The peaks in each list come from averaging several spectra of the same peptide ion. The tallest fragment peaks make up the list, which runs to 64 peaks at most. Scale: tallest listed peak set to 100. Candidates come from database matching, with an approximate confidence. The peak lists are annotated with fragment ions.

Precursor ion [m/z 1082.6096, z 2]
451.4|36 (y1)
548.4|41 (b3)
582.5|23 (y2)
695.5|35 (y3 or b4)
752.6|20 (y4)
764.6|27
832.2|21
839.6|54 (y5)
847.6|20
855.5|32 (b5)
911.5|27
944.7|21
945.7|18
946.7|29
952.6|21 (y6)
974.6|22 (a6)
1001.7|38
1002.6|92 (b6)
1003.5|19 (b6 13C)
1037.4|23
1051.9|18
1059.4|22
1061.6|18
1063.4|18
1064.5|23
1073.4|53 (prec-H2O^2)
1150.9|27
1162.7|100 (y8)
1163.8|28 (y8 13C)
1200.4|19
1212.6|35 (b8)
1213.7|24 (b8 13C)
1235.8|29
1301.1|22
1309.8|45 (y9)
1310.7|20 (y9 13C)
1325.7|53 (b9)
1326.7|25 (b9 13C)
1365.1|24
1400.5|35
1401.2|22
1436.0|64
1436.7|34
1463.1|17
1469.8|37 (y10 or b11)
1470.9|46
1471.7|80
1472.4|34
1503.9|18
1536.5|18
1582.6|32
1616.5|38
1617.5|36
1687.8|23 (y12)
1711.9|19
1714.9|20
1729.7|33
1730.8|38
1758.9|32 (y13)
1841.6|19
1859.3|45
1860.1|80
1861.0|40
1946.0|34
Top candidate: [+304.2054]-TAAFC[+57.0215]FPIISGIMK[+304.2054]
Estimated probability: 0.99
Formula: C86[13C]14H162N22[15N]2O24S2; Explained intensity: 41%; Bonds covered: 10 of 13; Stretches of unproven order: F4-C5, P7-I8, G11-I12

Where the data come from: The sample under study is from Arabidopsis thaliana. Fragmentation mode: CID. MS2 resolution: low (0.5 m/z tolerance).